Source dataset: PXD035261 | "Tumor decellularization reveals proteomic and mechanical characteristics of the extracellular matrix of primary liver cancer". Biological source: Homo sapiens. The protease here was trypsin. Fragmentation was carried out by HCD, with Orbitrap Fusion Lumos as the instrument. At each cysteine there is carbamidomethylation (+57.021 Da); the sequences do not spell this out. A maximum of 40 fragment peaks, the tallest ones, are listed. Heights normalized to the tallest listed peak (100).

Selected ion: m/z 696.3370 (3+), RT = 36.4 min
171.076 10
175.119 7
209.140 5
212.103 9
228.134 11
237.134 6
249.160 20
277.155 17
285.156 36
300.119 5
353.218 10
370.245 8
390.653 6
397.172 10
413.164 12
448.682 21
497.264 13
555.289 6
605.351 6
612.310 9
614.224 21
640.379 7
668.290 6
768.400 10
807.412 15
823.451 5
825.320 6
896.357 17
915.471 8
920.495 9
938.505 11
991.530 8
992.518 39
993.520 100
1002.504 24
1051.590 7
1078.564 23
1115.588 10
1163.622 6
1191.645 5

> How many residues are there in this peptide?
19 residues.

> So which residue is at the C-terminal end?
K, that is, lysine.

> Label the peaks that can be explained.
605.35 y(5), 807.41 y(7) +SD, 920.50 y(8) +L, 991.53 y(9) +A, 1078.56 y(10) +S, 1191.65 y(11) +L, 237.13 b(2) +HV, 614.22 b(5) +DDM[Oxidation], 825.32 b(7) +PN, 413.16 b(7)^2, 896.36 b(8) +A, 448.68 b(8)^2, 209.14 a(2)

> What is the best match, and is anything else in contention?
HVDDM[Oxidation]PNALSALSDLHAHK (0.98)

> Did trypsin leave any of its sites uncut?
The peptide contains none.

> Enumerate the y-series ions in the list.
y5, y7, y8, y9, y10 and y11.

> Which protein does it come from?
Hemoglobin subunit alpha (HBA1, P69905), residues 73 to 91.

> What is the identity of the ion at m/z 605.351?
Assignment for m/z 605.351: y(5), i.e. the last 5 residues (LHAHK), charge 1+.